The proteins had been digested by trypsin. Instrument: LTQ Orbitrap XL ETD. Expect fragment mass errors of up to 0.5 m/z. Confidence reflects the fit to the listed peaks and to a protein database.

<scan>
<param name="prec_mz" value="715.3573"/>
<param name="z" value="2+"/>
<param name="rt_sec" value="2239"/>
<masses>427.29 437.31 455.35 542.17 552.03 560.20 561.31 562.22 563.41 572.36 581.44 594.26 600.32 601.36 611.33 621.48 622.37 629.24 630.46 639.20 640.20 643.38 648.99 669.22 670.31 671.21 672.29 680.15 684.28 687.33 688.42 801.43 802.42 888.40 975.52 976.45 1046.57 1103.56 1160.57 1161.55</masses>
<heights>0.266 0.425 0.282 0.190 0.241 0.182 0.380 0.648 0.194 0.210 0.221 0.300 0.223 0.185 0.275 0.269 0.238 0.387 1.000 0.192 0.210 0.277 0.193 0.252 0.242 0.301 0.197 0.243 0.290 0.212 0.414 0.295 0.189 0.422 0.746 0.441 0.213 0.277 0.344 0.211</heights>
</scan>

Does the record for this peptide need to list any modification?
No, there is none to report.

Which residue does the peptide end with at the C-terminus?
It is arginine (R).

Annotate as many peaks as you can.
a6 427.29, y3 437.31, b6 455.35, y4 600.32, b8-H2O 611.33, b8 629.24, y12²⁺ 630.46, y6 801.43, y6+i 802.42, y7 888.40, y8 975.52, y8+i 976.45, y9 1046.57, y10 1103.56, y11 1160.57, y11+i 1161.55

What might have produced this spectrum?
GIVGGASSSNYYVR, 99%